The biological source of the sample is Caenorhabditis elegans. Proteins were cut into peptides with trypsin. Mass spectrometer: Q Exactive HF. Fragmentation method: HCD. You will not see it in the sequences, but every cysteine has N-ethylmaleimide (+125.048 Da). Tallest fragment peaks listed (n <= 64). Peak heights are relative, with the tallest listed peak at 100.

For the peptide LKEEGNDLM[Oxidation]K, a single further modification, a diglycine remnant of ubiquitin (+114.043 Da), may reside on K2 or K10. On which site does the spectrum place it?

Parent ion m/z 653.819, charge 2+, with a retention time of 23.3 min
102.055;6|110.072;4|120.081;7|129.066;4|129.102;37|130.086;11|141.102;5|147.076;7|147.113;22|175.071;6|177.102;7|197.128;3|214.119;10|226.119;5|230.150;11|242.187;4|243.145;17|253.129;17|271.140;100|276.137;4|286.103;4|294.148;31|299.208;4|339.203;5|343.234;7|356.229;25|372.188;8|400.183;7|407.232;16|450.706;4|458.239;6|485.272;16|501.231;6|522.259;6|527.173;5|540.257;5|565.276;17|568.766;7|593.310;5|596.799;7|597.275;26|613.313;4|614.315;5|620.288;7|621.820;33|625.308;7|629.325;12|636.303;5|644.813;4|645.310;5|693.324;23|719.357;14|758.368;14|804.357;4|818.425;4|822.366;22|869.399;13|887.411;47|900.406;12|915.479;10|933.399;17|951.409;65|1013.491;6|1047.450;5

K2 accounts for y2 at 294.148, b2 at 356.229 and y8 at 951.409, which K10 cannot do. Modification site K2, peptide LK[GG]EEGNDLM[Oxidation]K.

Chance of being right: 99%
Annotated peaks: 102.06 immonium E, 129.10 y1-H2O, 130.09 y1-NH3, 147.11 y1, 230.15 y2-CH4SO, 276.14 y2-H2O, 294.15 y2, 339.20 b2-NH3, 343.23 y3-CH4SO, 356.23 b2, 400.18 internal GNDL, 407.23 y3, 450.71 b7 2+, 485.27 b3, 501.23 internal K[GG]EE, 522.26 y4, 565.28 y9-CH4SO 2+, 597.28 y9 2+, 614.32 b4, 621.82 precursor-CH4SO 2+, 629.33 y6-CH4SO, 636.30 y5, 644.81 precursor-H2O 2+, 645.31 precursor-NH3 2+, 693.32 y6, 758.37 y7-CH4SO, 804.36 y7-H2O, 822.37 y7, 887.41 y8-CH4SO, 900.41 b7, 933.40 y8-H2O, 951.41 y8, 1013.49 b8